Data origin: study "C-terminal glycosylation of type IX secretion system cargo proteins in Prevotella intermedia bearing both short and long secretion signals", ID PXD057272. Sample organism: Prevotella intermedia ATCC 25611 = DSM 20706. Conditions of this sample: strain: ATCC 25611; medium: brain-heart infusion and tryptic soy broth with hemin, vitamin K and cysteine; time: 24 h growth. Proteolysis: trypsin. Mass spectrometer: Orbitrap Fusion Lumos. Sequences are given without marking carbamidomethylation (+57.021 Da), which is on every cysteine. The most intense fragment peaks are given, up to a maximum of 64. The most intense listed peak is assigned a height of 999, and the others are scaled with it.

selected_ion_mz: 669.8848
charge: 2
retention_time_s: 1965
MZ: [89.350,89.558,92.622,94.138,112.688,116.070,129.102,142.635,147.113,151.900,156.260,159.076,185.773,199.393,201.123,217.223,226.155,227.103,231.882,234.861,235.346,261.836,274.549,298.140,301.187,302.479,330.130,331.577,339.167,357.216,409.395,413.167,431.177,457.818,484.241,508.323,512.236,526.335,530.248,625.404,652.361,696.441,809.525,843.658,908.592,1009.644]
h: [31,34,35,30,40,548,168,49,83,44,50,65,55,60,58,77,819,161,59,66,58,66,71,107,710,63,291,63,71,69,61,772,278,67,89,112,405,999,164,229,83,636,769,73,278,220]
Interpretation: DAETILAVPKPGK, probability 50%; or DAETIIAVPKPGK, probability 50%
Mass alone cannot separate the I and L versions.
Precursor neutral mass: 1337.755 Da
Fragment assignments for the first candidate: y1 = 147.11, y3 = 301.19, y5 = 526.34, y6 = 625.40, y7 = 696.44, y8 = 809.53, b5 = 530.25, y1-H2O = 129.10, b5-H2O = 512.24, a2 = 159.08, internal-PK = 226.16